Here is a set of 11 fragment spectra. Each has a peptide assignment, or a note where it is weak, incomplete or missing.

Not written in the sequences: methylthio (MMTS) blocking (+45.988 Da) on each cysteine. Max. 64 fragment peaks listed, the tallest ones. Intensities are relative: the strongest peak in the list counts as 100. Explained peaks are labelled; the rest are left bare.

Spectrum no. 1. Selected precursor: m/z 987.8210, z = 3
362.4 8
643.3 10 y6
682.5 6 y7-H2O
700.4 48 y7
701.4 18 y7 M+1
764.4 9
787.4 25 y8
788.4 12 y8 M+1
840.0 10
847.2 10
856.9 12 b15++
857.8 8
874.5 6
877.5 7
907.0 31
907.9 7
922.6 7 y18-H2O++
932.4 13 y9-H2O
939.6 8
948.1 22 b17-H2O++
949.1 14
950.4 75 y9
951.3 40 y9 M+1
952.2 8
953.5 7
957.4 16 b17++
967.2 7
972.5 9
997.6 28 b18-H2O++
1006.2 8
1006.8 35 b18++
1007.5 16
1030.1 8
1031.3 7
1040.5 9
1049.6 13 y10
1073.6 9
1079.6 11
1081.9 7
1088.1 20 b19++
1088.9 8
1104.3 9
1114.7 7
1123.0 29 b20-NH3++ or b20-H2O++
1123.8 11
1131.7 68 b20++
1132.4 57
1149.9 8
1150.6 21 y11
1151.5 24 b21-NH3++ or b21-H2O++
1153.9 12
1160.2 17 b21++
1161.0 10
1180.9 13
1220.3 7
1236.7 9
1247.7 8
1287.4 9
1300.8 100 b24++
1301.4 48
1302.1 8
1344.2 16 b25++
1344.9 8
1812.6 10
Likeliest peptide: SQFFIDVCNALKNEGVTVYSGPALSQK
Posterior probability: 90%

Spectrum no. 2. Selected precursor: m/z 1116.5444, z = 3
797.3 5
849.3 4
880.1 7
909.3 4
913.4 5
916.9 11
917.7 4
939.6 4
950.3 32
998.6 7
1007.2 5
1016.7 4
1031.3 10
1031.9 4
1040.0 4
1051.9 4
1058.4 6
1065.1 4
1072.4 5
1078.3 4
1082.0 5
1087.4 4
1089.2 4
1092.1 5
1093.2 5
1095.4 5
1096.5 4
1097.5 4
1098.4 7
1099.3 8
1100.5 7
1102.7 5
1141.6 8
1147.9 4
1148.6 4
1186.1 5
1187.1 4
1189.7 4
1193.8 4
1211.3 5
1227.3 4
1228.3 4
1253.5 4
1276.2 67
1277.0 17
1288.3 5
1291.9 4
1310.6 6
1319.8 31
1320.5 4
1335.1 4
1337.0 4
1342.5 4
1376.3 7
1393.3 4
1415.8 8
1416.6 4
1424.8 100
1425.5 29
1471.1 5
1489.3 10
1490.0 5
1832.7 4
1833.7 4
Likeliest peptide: unidentified

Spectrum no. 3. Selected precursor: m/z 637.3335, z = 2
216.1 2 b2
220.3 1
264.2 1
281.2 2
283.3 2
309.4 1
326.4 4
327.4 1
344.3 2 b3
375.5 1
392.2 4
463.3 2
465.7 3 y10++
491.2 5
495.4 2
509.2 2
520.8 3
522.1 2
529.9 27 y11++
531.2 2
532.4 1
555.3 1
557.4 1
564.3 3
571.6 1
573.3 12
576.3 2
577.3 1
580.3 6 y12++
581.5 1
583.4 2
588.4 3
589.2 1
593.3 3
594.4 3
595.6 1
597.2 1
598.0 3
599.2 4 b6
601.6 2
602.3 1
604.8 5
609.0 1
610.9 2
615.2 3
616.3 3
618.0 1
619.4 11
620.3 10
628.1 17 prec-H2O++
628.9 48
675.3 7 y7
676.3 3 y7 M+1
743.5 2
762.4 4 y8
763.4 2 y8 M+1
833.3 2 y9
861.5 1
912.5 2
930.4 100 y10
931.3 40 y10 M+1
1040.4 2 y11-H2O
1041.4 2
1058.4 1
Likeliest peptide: NTKPASPASASSR
Posterior probability: 85%

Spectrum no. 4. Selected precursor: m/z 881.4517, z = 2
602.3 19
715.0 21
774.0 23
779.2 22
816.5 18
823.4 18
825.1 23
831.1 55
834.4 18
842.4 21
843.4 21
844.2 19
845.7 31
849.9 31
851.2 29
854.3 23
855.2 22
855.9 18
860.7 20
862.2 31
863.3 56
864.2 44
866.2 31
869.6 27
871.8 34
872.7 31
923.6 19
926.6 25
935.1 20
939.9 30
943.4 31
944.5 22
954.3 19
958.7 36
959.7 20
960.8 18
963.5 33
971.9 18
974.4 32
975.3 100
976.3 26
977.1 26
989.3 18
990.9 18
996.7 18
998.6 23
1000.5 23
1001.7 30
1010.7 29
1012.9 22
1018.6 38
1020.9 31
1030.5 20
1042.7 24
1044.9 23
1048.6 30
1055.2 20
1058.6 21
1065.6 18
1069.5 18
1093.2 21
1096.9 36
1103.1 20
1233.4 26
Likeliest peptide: unassigned

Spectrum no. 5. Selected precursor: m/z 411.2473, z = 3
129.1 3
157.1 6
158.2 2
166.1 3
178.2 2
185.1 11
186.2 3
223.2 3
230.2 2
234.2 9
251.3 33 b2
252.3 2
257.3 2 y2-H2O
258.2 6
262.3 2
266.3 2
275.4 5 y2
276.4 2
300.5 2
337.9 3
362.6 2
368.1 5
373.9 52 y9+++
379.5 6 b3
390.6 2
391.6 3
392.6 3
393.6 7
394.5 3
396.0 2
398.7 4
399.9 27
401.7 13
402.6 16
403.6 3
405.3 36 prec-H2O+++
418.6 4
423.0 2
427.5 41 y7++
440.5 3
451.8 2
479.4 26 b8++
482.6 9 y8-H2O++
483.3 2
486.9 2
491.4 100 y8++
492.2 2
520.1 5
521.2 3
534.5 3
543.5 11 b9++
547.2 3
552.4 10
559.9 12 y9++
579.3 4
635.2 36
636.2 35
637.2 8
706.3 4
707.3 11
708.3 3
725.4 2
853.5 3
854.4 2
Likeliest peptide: LHKPPRVEQK
Posterior probability: 95%

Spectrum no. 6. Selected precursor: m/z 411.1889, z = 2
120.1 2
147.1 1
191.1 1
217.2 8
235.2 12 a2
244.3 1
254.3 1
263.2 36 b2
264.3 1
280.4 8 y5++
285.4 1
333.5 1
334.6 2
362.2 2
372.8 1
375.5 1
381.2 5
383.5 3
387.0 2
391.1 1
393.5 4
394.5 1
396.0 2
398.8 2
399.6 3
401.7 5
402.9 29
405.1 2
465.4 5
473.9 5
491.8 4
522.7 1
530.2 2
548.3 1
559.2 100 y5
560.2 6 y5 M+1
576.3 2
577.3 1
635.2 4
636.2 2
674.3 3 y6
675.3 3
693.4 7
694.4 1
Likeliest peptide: FDPEGEK
Posterior probability: 25%

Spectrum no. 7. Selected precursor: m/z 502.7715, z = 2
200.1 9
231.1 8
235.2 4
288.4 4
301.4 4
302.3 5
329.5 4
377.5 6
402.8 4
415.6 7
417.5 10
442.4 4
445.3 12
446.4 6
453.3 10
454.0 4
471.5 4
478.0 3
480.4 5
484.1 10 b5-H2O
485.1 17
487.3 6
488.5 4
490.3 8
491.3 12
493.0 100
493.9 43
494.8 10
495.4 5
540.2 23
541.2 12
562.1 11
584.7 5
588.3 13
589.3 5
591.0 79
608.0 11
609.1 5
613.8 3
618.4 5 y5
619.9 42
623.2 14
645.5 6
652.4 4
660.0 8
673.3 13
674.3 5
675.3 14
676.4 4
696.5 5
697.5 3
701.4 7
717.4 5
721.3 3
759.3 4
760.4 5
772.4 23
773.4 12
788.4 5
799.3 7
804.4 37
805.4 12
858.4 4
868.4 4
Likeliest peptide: SSLVDSQLR
Posterior probability: 45%
Other possibilities: LSGSNTNLAK 25%

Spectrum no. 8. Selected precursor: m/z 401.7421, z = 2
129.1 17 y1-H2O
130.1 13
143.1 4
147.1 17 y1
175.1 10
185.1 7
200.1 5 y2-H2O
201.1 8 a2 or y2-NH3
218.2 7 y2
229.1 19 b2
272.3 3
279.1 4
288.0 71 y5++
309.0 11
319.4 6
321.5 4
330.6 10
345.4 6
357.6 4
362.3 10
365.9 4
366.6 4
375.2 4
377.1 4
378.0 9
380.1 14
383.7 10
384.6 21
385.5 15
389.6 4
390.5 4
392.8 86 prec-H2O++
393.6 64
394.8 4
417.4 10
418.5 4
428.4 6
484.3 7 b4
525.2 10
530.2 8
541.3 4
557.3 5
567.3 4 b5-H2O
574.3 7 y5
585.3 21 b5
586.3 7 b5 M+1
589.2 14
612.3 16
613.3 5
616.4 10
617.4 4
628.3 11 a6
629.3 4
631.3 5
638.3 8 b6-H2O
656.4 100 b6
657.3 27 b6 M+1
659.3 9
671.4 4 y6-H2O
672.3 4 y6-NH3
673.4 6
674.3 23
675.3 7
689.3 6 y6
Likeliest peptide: LDRVTAK
Posterior probability: 95%

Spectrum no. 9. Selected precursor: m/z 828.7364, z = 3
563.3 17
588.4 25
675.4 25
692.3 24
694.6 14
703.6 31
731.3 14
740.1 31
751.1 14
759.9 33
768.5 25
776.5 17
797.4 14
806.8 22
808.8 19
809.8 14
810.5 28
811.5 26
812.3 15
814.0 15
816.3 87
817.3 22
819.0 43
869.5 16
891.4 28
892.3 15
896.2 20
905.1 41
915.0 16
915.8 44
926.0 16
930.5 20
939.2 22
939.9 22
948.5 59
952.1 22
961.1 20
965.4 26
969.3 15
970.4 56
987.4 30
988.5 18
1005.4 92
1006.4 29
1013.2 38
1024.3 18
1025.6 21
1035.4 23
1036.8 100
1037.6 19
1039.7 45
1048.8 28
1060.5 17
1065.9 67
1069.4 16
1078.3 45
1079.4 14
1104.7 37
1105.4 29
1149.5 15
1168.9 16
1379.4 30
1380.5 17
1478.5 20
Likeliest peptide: no confident match

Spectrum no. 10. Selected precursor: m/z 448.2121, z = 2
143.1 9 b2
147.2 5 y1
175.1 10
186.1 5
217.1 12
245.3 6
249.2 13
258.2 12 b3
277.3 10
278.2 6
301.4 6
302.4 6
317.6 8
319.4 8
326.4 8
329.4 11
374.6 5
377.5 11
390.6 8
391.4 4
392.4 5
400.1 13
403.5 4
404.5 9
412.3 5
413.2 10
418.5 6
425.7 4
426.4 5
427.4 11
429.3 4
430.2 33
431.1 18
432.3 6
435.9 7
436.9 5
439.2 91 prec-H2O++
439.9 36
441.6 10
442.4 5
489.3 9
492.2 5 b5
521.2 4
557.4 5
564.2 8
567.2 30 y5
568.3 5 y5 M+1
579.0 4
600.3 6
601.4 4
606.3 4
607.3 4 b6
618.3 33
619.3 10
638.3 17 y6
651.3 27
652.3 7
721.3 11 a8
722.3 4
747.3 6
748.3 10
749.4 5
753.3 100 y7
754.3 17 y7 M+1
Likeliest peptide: AADAYDAAK
Posterior probability: 95%

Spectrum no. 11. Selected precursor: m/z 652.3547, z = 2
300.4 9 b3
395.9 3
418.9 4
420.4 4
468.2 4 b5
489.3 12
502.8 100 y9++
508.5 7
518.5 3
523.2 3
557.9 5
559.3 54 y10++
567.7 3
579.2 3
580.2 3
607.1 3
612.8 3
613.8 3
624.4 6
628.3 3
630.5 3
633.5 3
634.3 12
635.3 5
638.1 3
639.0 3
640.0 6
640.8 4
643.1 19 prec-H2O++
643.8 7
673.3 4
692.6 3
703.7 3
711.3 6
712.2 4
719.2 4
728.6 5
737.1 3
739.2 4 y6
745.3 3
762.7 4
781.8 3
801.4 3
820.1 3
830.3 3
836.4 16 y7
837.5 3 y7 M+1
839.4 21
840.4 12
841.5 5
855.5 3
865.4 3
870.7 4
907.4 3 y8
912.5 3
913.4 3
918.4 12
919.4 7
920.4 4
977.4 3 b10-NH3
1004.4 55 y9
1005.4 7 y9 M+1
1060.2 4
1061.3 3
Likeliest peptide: SVLPAPANIMYK
Posterior probability: 45%

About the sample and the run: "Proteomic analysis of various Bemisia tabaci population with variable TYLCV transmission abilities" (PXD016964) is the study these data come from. The biological source of the sample is Bemisia tabaci. Conditions of this sample: material: whole adult insects; medium: cotton seedlings. Digested with trypsin. Spectra were acquired on LTQ Orbitrap Velos. Low-resolution MS/MS; allow 0.5 m/z on fragment masses.